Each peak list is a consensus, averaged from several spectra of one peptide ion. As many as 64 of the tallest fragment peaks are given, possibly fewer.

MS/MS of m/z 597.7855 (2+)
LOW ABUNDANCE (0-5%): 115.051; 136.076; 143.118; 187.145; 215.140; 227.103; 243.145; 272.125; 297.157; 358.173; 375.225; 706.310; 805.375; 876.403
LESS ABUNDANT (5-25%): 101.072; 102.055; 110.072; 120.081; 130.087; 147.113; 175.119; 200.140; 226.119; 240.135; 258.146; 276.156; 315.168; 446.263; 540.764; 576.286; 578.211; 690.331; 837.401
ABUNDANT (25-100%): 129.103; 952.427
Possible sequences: {"[+43.0058]-AKDFEDAVEK": "98%"}
PTMs: carbamylation on the N-terminus
Formula: C51H79N13O20
Explained intensity: 73%
Backbone bonds with an ion: 8 of 9
Species: Escherichia coli
Order not shown by the fragments: E5-D6
Labelled peaks: 102.06: Imm-E; 115.05: b1; 120.08: Imm-F; 129.10: y1-H2O; 130.09: y1-NH3; 147.11: y1; 226.12: b2-NH3; 243.15: b2; 258.15: y2-H2O; 276.16: y2; 358.17: b3; 375.23: y3; 446.26: y4; 540.76: y9 2+; 690.33: y6; 837.40: y7; 952.43: y8

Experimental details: organism=Escherichia coli. Spectra were acquired by HCD fragmentation.